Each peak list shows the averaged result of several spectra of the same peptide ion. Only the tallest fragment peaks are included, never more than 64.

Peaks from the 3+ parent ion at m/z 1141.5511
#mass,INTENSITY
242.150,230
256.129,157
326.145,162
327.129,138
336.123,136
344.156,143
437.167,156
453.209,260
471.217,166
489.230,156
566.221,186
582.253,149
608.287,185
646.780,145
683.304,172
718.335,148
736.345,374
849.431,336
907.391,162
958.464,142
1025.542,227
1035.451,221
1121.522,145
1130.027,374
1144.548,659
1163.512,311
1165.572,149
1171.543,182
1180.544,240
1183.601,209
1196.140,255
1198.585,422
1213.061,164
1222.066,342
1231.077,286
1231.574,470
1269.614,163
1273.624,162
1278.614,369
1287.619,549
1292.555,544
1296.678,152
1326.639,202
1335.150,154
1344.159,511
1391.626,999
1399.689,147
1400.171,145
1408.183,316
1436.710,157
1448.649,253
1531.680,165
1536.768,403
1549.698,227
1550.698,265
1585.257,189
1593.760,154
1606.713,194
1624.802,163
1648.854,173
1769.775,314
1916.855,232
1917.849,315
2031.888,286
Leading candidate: DGYTFVSHQQEVGTGYFDKVTTIIQGGTSSVT [near certain, 99%]
Molecular formula: C151H228N38O53 | Calculated mass: 3421.6314 Da | Explained intensity: 70% | Bond coverage: 21 of 31 | Source protein: Isocitrate lyase (aceA, P0A9G6) | Protein positions: 392-423
Peak labels: y7 608.287; y8 736.345; y9 849.431; b3 336.123; b4 437.167; b6 683.304; b8 907.391; b9 1035.451; b10 1163.512; b10^2 582.253; b11 1292.555; b11^2 646.780; b12 1391.626; b13 1448.649; b14 1549.698; b15 1606.713; b16 1769.775; b17 1916.855; b18 2031.888; b20^2 1130.027; b21^2 1180.544; b22^2 1231.077; b23^2 1287.619; b24^2 1344.159; b25^2 1408.183; b26^2 1436.710; y8-18 718.335; b5-18 566.221; b14-18 1531.680; b20-17^2 1121.522; b21-18^2 1171.543; b22-18^2 1222.066; b23-18^2 1278.614; b24-18^2 1335.150; b25-17^2 1399.689; b30-18^2 1593.760; internal IQ 242.150; internal QGGT 344.156; b22^2 13C 1231.574; b25-17^2 13C 1400.171; b14 13C 1550.698; b17 13C 1917.849

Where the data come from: The sample under study is from Escherichia coli. Ion dissociation was performed by HCD.